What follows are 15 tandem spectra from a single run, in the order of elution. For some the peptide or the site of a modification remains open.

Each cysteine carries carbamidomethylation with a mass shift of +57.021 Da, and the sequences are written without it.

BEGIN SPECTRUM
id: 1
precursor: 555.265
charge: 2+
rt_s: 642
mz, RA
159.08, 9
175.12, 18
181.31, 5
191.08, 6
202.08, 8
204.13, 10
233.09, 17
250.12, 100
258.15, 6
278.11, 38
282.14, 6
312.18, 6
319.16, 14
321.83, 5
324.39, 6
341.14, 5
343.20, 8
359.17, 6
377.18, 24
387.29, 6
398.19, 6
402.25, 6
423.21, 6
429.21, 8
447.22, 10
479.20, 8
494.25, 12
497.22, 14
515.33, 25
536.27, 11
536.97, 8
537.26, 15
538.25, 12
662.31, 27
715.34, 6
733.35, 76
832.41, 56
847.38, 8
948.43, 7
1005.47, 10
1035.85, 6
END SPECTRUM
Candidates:
1. NYVASQQN(+0.98)GK [0.98]
Ion assignments:
159.08 int AS
204.13 y2
250.12 a2
258.15 int VAS
278.11 b2
319.16 y3
359.17 b3-H2O
377.18 b3
429.21 y4-H2O
447.22 y4
662.31 y6
715.34 y7-H2O
733.35 y7
832.41 y8

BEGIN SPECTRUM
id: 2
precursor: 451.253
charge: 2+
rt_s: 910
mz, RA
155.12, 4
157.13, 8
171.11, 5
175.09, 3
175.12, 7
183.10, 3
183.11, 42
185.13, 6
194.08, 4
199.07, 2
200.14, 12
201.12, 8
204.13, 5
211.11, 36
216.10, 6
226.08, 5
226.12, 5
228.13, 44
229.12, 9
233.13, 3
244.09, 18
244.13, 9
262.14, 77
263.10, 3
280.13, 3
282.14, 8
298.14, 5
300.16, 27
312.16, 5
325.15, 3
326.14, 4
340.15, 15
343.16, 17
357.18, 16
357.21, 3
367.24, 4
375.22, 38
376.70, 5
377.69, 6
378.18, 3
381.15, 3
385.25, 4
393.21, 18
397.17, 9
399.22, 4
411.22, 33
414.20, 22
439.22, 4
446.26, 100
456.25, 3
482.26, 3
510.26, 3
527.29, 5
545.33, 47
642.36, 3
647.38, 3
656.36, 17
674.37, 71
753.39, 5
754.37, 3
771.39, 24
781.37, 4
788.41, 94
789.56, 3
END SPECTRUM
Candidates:
1. LNEVAIDK [0.99]
Ion assignments:
157.13 int AI-CO
171.11 int VA
185.13 int AI
200.14 a2
201.12 int EV-CO
211.11 b2-NH3
216.10 int NE-CO
226.08 int NE-H2O
228.13 b2
229.12 int EV
244.09 int NE
244.13 y2-H2O
262.14 y2
282.14 int EVA-H2O
300.16 int EVA
325.15 int NEV-H2O
340.15 b3-NH3
343.16 int NEV
357.18 b3
357.21 y3-H2O
375.22 y3
399.22 int VAID
414.20 int NEVA
439.22 b4-NH3
446.26 y4
456.25 b4
510.26 b5-NH3
527.29 b5
545.33 y5
656.36 y6-H2O
674.37 y6
771.39 y7-NH3
788.41 y7

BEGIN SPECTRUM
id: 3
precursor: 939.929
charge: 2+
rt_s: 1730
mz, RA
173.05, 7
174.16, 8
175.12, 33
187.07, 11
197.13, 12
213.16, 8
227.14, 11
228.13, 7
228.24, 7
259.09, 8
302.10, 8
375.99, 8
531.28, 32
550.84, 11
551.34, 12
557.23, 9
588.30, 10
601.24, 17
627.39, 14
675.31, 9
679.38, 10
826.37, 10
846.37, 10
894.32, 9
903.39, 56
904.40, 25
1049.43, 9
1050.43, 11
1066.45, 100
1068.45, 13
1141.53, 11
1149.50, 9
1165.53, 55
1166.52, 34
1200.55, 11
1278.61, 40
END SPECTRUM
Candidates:
1. DGQ(+0.98)EGLLVYGGNSPSNDR [0.90]
Ion assignments:
173.05 b2
175.12 y1
187.07 int GQ(+0.98)
213.16 int LV
259.09 int Q(+0.98)E
302.10 b3
601.24 b6
675.31 y6
846.37 y8
903.39 y9
1049.43 y10-NH3
1050.43 y10-NH3 M+1
1066.45 y10
1165.53 y11
1278.61 y12

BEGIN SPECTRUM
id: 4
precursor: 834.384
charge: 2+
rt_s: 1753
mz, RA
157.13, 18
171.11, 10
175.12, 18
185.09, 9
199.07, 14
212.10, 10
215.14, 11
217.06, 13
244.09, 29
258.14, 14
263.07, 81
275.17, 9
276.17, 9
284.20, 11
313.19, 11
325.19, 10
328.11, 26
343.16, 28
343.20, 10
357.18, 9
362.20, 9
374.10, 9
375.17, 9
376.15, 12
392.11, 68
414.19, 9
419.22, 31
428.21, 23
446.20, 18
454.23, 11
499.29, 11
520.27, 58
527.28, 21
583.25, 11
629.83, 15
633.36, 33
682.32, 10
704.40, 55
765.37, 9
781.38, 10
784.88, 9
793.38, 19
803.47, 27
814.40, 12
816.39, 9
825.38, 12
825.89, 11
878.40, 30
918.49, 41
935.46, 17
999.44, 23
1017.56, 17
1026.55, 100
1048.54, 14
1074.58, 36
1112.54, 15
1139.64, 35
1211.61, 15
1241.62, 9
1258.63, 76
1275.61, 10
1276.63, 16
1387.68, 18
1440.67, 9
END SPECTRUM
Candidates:
1. M(+15.99)DEW(+15.99)GVDVALTGSQK [0.90]
Ion assignments:
171.11 int VA
199.07 b2-CH4SO
215.14 int LT
258.14 y2-NH3
263.07 b2
275.17 y2
284.20 int VAL
328.11 b3-CH4SO
343.20 int ALTG
362.20 y3
374.10 b3-H2O
392.11 b3
419.22 y4
520.27 y5
629.83 y12-H2O++
633.36 y6
704.40 y7
803.47 y8
825.38 parent-H2O++
918.49 y9
1017.56 y10
1074.58 y11
1258.63 y12-H2O
1276.63 y12
1387.68 y13-H2O

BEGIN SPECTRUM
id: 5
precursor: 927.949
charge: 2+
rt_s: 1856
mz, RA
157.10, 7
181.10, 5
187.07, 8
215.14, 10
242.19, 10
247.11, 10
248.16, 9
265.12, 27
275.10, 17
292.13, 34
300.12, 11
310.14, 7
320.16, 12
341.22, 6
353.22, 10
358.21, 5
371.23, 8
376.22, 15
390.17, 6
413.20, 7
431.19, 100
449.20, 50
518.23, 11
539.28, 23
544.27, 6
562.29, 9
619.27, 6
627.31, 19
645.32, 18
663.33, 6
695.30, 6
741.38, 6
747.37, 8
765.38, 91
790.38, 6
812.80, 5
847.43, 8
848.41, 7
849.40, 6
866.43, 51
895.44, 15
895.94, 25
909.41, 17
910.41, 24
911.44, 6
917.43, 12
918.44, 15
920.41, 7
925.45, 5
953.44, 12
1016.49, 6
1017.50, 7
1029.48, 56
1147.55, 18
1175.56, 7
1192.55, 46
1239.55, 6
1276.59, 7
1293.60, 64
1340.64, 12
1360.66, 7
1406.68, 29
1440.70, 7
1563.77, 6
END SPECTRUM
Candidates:
1. EYK(+27.99)LTYYTPEYQTK [0.90]
Ion assignments:
215.14 int LT
248.16 y2
265.12 a2
275.10 b2-H2O
292.13 int YQ
320.16 int YK(+27.99)
353.22 int K(+27.99)LT-H2O
358.21 y3-H2O
371.23 int K(+27.99)LT
376.22 y3
390.17 int PEY
431.19 b3-H2O
449.20 b3
518.23 int PEYQ
539.28 y4
544.27 b4-H2O
562.29 b4
619.27 int PEYQT
645.32 b5-H2O
663.33 b5
747.37 y6-H2O
765.38 y6
848.41 y7-H2O
849.40 y7-NH3
866.43 y7
1029.48 y8
1192.55 y9
1276.59 y10-NH3
1293.60 y10
1406.68 y11

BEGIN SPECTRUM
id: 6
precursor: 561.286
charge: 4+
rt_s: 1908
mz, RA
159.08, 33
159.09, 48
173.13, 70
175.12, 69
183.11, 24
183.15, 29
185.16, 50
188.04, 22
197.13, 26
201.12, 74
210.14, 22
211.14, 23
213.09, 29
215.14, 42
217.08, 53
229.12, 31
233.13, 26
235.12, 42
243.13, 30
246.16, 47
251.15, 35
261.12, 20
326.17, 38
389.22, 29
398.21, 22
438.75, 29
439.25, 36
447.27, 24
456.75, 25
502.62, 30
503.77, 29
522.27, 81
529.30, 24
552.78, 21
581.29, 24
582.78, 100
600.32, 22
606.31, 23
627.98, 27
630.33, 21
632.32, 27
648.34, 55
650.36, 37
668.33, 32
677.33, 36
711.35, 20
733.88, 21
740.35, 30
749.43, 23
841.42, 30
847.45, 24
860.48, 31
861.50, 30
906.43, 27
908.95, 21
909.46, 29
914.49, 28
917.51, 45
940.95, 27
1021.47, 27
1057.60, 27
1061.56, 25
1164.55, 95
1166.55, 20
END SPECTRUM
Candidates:
1. HLPVSNISEVPDLEDEYRK selected as M+2 [0.90]
Ion assignments:
251.15 b2
447.27 b4
582.78 y9++
630.33 b6-H2O
632.32 y10++
648.34 b6
740.35 y12++
1164.55 y9

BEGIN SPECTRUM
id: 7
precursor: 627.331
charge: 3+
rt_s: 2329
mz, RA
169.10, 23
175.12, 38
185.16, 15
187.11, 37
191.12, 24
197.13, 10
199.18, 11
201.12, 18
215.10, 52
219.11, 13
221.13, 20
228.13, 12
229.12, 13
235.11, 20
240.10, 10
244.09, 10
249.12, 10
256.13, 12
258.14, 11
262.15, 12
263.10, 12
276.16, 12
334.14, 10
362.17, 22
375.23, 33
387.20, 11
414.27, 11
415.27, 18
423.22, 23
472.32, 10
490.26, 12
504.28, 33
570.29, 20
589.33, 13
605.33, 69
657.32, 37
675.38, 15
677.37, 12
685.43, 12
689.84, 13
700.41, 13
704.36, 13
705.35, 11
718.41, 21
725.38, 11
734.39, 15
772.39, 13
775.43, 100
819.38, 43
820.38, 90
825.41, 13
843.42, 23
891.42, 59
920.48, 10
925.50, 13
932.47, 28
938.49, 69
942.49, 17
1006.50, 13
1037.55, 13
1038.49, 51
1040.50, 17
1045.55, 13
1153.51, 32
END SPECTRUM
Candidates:
1. EHPDLINDM(+15.99)LNVLALR selected as M+1 [0.55]
Ion assignments:
175.12 y1
240.10 b4++
472.32 y4
685.43 y6
705.35 b6

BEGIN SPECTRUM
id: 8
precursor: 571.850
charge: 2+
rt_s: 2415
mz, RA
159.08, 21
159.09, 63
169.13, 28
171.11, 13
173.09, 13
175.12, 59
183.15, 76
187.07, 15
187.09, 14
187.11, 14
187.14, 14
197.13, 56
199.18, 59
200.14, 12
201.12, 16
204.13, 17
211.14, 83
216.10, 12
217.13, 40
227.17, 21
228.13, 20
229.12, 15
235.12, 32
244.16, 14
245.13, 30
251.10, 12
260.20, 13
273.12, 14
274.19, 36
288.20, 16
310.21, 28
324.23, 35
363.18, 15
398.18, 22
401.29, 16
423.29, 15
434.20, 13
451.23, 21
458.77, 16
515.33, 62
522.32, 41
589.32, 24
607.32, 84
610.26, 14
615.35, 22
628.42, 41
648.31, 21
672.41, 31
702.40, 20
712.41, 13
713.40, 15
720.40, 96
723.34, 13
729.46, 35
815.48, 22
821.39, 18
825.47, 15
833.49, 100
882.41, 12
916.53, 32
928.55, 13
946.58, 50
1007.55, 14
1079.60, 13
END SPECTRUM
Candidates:
1. VPLILGVW(+3.99)GGK [0.85]
Ion assignments:
159.09 imm. W
169.13 a2
187.11 y2-NH3
197.13 b2
204.13 y2
310.21 b3
324.23 int PLI
423.29 b4
434.20 y4-NH3
451.23 y4
522.32 y10++
607.32 y6
720.40 y7
833.49 y8
946.58 y9

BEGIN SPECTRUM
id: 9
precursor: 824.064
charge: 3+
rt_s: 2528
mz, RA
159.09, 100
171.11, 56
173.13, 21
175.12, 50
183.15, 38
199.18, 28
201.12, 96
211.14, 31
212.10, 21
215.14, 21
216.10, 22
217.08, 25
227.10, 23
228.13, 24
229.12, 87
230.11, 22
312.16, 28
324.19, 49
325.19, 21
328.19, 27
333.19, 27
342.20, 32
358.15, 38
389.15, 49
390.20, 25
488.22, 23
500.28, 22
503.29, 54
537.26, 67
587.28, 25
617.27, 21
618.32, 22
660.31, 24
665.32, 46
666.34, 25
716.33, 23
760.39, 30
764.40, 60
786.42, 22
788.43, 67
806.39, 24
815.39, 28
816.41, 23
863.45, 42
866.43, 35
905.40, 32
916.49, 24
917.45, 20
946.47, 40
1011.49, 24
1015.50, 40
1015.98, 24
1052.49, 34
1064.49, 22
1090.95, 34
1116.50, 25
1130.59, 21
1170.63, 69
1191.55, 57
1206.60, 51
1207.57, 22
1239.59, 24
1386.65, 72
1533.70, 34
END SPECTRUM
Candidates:
1. EVVCEVVEGDITQM(+15.99)VVQFQDK selected as M+2 [0.98]
Ion assignments:
201.12 a2
229.12 b2
328.19 b3
389.15 int VCE
390.20 y3
488.22 b4
537.26 y4
617.27 b5
665.32 y5
716.33 b6
764.40 y6
815.39 b7
863.45 y7
917.45 y16-H2O++
1116.50 b10
1239.59 y10

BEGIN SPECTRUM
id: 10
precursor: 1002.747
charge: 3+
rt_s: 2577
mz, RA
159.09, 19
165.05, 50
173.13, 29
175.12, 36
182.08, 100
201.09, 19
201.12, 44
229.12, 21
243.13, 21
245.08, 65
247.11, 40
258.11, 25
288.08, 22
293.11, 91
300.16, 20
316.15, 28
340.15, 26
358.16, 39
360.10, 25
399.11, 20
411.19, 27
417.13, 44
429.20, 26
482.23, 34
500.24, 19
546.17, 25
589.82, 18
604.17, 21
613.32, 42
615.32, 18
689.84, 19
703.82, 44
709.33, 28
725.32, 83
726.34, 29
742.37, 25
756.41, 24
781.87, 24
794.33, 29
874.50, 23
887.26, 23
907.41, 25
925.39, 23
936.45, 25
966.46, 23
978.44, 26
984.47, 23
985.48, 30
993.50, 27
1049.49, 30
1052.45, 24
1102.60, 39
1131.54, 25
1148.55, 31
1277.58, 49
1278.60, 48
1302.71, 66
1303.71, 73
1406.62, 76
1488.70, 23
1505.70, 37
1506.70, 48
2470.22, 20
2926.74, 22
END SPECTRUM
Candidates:
1. EDLAALEKDYEEVGAEGVDDEEDGDEY selected as M+2 [0.99]
Ion assignments:
182.08 y1
245.08 b2
258.11 int GAE
288.08 int DGD
293.11 y2-H2O
300.16 int DLA
340.15 b3-H2O
358.16 b3
360.10 int DDE
411.19 b4-H2O
417.13 int EDGD
429.20 b4
482.23 b5-H2O
500.24 b5
613.32 b6
703.82 b12++
742.37 b7
781.87 b14++
985.48 b9
1131.54 b10-NH3
1148.55 b10
1277.58 b11
1406.62 b12
1488.70 b13-NH3
1505.70 b13
1506.70 b13 M+1

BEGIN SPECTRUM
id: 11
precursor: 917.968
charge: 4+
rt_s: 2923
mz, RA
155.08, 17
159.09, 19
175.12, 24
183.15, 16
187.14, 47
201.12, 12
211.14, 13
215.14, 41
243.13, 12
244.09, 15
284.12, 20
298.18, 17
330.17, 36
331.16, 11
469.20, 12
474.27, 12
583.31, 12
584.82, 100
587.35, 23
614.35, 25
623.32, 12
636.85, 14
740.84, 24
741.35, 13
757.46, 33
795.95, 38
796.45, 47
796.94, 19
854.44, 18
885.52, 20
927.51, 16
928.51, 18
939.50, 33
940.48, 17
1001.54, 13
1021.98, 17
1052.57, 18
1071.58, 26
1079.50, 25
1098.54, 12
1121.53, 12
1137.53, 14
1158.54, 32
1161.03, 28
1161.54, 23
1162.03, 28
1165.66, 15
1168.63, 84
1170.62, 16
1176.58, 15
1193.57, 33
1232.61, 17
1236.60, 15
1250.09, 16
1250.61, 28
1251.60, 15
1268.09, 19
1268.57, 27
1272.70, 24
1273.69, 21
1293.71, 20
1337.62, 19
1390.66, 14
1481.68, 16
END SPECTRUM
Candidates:
1. NESLVEELKDALADM(+15.99)EDKPEIIPGEQGIIEVAR selected as M+2 [0.85]
Ion assignments:
175.12 y1
244.09 b2
284.12 int PGE
330.17 int ESL
469.20 int PGEQG
474.27 y4
584.82 y11++
587.35 y5
757.46 y7
885.52 y8
1071.58 y10
1168.63 y11
1193.57 b21++
1250.09 b22++

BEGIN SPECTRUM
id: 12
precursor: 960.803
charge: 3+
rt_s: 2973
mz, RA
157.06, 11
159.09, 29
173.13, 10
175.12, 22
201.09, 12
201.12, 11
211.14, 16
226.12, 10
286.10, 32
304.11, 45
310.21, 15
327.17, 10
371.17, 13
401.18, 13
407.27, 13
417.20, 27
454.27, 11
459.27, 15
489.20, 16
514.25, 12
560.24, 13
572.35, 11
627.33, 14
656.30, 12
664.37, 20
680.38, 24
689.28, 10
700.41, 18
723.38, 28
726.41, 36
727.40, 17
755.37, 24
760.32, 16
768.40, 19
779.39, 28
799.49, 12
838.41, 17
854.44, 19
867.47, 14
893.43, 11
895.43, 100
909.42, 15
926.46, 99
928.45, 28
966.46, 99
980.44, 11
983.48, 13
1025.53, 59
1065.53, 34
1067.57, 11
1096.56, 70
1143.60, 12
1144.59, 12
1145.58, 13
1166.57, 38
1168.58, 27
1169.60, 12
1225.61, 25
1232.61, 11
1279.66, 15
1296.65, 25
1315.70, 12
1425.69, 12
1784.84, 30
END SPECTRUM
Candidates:
1. SSELPLVGNQAPDFEAEAVFDQEFIK [0.99]
Ion assignments:
157.06 b2-H2O
201.09 int EA
211.14 int LP
286.10 b3-H2O
304.11 b3
310.21 int PLV
371.17 int GNQA
407.27 y3
417.20 b4
489.20 int PDFE
514.25 b5
560.24 int PDFEA
627.33 b6
664.37 y5
689.28 int PDFEAE
726.41 b7
779.39 y6
926.46 y7
928.45 y16++
1025.53 b10
1096.56 b11
1225.61 y10
1232.61 y22++
1296.65 y11
1425.69 y12
1784.84 b17

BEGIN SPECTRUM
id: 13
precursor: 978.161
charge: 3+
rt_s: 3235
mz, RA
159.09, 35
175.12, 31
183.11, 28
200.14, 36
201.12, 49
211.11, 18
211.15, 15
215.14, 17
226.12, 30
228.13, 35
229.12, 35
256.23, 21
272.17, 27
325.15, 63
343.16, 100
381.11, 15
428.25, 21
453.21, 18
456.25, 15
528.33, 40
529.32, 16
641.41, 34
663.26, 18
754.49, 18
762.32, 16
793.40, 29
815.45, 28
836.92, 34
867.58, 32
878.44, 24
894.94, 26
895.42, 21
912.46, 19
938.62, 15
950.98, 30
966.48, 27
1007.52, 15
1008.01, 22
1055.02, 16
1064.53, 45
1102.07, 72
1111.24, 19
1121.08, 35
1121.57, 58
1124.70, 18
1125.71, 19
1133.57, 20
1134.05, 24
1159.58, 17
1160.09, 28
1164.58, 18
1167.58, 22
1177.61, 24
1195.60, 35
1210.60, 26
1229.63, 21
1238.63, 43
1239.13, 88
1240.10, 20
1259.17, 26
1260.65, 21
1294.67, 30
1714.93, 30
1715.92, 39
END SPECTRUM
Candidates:
1. EVNIGTDPYEVFQ(+0.98)DAEWALLIGAKPR [0.80]
2. EVNIGTDPYEVFQDAEWALLIGAKPR selected as M+1 [0.05]
A deamidated peptide is hard to tell from a heavier isotope of the unmodified one.
Ion assignments for the first candidate:
159.09 imm. W
175.12 y1
201.12 a2
211.11 b2-H2O
229.12 b2
272.17 y2
325.15 b3-H2O
343.16 b3
428.25 a4
456.25 b4
528.33 y5
641.41 y6
754.49 y7
867.58 y8
938.62 y9
1124.70 y10
1125.71 y10 M+1
1160.09 y20++
1210.60 y21++
1239.13 y22++
1715.92 y15

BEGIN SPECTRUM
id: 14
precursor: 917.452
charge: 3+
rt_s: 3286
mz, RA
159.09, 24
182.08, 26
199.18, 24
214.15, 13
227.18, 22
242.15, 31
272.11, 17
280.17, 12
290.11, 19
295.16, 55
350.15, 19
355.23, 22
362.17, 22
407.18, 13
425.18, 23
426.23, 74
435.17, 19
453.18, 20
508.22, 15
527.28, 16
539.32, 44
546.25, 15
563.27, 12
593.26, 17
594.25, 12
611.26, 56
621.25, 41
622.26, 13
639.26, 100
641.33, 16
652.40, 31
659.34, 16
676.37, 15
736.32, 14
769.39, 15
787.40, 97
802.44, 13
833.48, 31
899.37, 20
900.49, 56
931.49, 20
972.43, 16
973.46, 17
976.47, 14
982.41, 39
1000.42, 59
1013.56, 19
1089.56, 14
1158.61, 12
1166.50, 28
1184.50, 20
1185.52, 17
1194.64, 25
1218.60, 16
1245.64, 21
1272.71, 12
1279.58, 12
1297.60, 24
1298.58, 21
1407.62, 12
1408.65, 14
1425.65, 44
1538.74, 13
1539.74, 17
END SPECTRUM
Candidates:
1. DGVSESQFNQVLNIELDQLIEACK selected as M+1 [0.30]
2. DGVSESQFNQVLNIELDQIIEACK selected as M+1 [0.30]
These differ only by I and L, which have the same mass.
Ion assignments for the first candidate:
290.11 y2-NH3
976.47 y8
1089.56 y9
1218.60 y10

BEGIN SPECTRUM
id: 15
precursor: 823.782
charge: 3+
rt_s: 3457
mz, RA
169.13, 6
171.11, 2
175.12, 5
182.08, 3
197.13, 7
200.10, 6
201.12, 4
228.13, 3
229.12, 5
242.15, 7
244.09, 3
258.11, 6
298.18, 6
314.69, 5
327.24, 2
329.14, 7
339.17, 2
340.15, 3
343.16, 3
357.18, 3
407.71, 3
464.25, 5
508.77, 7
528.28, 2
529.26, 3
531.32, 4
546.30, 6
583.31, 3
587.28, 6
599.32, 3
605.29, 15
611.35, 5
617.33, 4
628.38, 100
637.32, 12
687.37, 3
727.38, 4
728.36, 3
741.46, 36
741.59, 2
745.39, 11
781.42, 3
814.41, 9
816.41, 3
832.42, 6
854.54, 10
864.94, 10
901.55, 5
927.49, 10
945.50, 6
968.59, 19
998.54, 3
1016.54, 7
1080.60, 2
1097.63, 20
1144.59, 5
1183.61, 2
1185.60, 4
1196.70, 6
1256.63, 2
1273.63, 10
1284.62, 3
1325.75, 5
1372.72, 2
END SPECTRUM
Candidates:
1. PVTFTAQSIAQEVENLIPSGLVR [0.99]
Ion assignments:
169.13 a2
171.11 int GL
175.12 y1
197.13 b2
200.10 int AQ
201.12 int VT
228.13 int NL
229.12 int EV
244.09 int EN
258.11 int QE
298.18 b3
314.69 y6++
329.14 int AQE
339.17 int QEV-H2O
343.16 int VEN
357.18 int QEV
528.28 b5-H2O
531.32 y5
546.30 b5
599.32 b6-H2O
611.35 y6-NH3
617.33 b6
628.38 y6
727.38 b7-H2O
728.36 b7-NH3
741.46 y7
745.39 b7
814.41 b8-H2O
832.42 b8
854.54 y8
927.49 b9-H2O
945.50 b9
968.59 y9
998.54 b10-H2O
1016.54 b10
1080.60 y10-NH3
1097.63 y10
1144.59 b11
1196.70 y11
1256.63 b12-NH3
1273.63 b12
1325.75 y12
1372.72 b13

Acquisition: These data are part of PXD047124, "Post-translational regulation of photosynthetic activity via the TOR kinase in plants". The sample was obtained from Nicotiana benthamiana. Sample details: material: leaf; treatment: biotin labelling; time: 2 h; extract: streptavidin enrichment of biotinylated proteins. Protease for the digest: trypsin. Precursors were fragmented using HCD; instrument: Q Exactive.